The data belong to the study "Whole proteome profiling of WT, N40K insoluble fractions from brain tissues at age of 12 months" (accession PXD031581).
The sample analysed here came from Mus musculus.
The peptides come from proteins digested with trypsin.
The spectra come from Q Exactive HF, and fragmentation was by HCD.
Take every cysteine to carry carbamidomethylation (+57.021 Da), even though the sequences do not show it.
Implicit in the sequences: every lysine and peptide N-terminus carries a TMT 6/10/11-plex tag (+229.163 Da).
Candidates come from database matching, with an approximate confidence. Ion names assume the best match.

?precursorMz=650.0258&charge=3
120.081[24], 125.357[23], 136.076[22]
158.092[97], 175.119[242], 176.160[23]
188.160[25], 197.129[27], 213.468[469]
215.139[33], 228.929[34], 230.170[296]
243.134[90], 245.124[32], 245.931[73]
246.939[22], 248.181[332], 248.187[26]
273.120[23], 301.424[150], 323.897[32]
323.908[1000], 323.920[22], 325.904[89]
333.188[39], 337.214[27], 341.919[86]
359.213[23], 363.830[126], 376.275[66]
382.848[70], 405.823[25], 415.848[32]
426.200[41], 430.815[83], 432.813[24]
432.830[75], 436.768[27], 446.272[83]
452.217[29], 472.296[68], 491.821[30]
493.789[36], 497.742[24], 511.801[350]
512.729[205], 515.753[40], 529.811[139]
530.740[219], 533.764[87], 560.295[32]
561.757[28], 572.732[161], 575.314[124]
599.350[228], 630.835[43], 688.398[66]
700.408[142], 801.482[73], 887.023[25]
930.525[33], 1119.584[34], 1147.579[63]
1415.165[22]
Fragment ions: 158.092 -> y(1)-NH3, 175.119 -> y(1), 230.170 -> cleaved tag, 245.124 -> y(2)-NH3, 333.188 -> y(3), 446.272 -> y(4), 575.314 -> y(5), 630.835 -> b(9)²⁺, 688.398 -> y(6), 801.482 -> y(7), 930.525 -> y(8), 1119.584 -> a(8), 1147.579 -> b(8)
Interpretation: SRVESTEQ(deam)LIEIASR
Match confidence: fairly confident
Also possible: n/a
Molecular formula: C79[13C]4H143N22[15N]O30; Error: +4.1 ppm; Intensity explained: 19%; Backbone bonds with an ion: 7 of 14; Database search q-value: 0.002; From protein: Laminin subunit gamma-1 (Lamc1, P02468); Observed mass: 1947.056 Da; Residues whose order the peaks leave open: S1-E7, A13-S14